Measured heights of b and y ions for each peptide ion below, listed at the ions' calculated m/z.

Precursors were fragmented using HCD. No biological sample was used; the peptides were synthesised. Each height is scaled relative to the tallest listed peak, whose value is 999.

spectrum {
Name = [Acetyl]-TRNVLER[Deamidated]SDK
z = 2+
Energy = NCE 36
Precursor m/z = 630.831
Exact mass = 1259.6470
147.113(779) "y1";262.140(430) "y2";300.167(70) "b2";313.685(40) "b5^2";
349.172(999) "y3";414.210(50) "b3";513.278(210) "b4";626.362(440) "b5";
755.405(719) "b6";999.522(70) "b8";1114.549(80) "b9"
}

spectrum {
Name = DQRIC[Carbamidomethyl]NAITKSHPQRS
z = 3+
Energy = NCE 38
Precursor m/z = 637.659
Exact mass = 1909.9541
106.050(60) "y1";244.093(70) "b2";244.135(30) "y4^2";262.151(50) "y2";
312.664(110) "y5^2";337.158(60) "b5^2";390.210(50) "y3";394.179(110) "b6^2";
420.228(60) "y7^2";429.698(150) "b7^2";470.752(110) "y8^2";487.262(999) "y4";
513.278(50) "b4";527.294(20) "y9^2";536.764(30) "b9^2";562.812(20) "y10^2";
624.321(360) "y5";644.327(70) "b11^2";673.309(70) "b5";699.849(50) "y12^2";
711.353(599) "y6";712.857(40) "b12^2";787.352(210) "b6";839.448(210) "y7";
858.389(410) "b7";940.496(420) "y8";971.473(130) "b8";1053.580(50) "y9";
1072.520(70) "b9";1200.615(30) "b10"
}

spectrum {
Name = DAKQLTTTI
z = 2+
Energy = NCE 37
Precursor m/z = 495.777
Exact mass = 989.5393
132.102(869) "y1";187.071(170) "b2";233.150(999) "y2";315.166(220) "b3";
329.182(70) "b6^2";334.197(30) "y3";443.225(509) "b4";556.309(300) "b5";
657.357(100) "b6";758.404(40) "b7";804.483(20) "y7"
}

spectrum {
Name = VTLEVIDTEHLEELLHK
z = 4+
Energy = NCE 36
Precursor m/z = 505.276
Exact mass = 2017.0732
147.113(270) "y1";201.123(959) "b2";255.674(20) "y4^2";284.172(999) "y2";
314.207(130) "b3";397.256(270) "y3";441.258(20) "y7^2";443.250(729) "b4";
509.788(559) "y8^2";542.318(160) "b5";574.309(90) "y9^2";624.833(300) "y10^2";
625.835(50) "b11^2";639.382(170) "y5";682.346(939) "y11^2";738.888(360) "y12^2";
768.425(460) "y6";770.429(40) "b7";788.422(140) "y13^2";852.944(90) "y14^2";
881.509(500) "y7";909.486(20) "y15^2";1018.568(280) "y8";1147.611(70) "y9";
1248.658(40) "y10";1250.663(20) "b11";1363.685(90) "y11";1476.769(30) "y12"
}

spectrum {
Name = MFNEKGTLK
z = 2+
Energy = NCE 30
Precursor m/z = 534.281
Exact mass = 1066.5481
147.113(220) "y1";260.197(50) "y2";279.116(270) "b2";361.245(40) "y3";
395.227(40) "y7^2";418.266(250) "y4";468.761(320) "y8^2";546.361(30) "y5";
650.297(30) "b5";675.404(40) "y6";707.318(20) "b6";789.446(999) "y7";
808.366(30) "b7";921.450(30) "b8";936.515(689) "y8"
}

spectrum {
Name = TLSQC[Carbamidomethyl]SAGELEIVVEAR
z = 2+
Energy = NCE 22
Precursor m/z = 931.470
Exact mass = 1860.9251
175.119(60) "y1";215.139(190) "b2";246.156(80) "y2";375.199(500) "y3";
430.230(110) "b4";474.267(549) "y4";573.336(500) "y5";590.260(150) "b5";
686.420(110) "y6";748.329(190) "b7";780.888(380) "y14^2";815.462(250) "y7";
824.404(999) "y15^2";928.546(340) "y8";934.393(190) "b9";1047.478(70) "b10";
1057.589(100) "y9";1114.610(929) "y10";1176.520(100) "b11";1185.647(330) "y11";
1272.679(609) "y12";1289.604(110) "b12";1388.673(240) "b13";1432.710(559) "y13";
1487.741(240) "b14";1647.801(110) "y15"
}